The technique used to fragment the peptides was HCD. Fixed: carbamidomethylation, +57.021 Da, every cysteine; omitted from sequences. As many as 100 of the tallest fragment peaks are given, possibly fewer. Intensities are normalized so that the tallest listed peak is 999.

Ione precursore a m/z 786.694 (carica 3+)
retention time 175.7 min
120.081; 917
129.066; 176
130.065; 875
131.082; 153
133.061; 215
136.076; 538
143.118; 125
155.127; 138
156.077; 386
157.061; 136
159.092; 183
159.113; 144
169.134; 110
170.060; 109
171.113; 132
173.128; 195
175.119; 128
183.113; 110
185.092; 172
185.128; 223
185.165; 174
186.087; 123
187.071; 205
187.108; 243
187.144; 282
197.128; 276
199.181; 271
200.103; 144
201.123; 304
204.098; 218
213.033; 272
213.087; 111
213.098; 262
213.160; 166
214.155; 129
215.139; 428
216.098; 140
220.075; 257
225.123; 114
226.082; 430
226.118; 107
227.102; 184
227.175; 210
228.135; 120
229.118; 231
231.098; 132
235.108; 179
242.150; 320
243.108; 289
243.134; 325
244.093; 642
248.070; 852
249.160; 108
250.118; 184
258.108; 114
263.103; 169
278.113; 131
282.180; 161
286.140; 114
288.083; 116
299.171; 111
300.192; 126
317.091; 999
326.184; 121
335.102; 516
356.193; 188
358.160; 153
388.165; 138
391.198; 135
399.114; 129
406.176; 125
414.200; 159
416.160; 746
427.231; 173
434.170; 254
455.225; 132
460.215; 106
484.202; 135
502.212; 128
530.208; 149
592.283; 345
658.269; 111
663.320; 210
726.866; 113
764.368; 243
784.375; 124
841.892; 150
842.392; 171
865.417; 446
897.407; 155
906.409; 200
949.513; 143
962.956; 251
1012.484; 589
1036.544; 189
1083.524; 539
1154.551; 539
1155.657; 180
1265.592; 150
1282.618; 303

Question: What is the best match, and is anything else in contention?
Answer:
1. SCSVIEDDGLQAAFTTAHELGH - almost certain, 99%

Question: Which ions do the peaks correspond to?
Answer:
120.081: imm. F
143.118: int GL-CO
156.077: y1+
159.113: int SV-CO
171.113: int GL
185.165: int VI-CO
187.108: int SV
200.103: int QA
213.098: y2+
213.160: int VI
214.155: int LQ-CO
215.139: int IE-CO
220.075: a2+
225.123: int IE-H2O
242.150: int LQ
243.134: int IE
248.070: b2+
282.180: int SVI-H2O
286.140: int DGL
288.083: int DDG
299.171: int GLQ
300.192: int SVI
317.091: b3-H2O+
326.184: y3+
335.102: b3+
358.160: int IED
391.198: int AAFT
406.176: a4+
414.200: int DGLQ
416.160: b4-H2O+
434.170: b4+
455.225: y4+
592.283: y5+
663.320: y6+
726.866: y14++
764.368: y7+
784.375: y15++
841.892: y16++
842.392: y16++ 13C
865.417: y8+
897.407: y17-H2O++
906.409: y17++
962.956: y18++
1012.484: y9+
1083.524: y10+
1154.551: y11+
1265.592: y12-NH3+
1282.618: y12+

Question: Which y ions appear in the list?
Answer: y1, y2, y3, y4, y5, y6, y7, y8, y9, y10, y11, y12, y14, y15, y16, y17 and y18.

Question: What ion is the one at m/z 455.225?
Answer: The peak at m/z 455.225 is assigned to y4+, which represents the last 4 residues (ELGH), charge 1+.

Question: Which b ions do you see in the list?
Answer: b2, b3 and b4.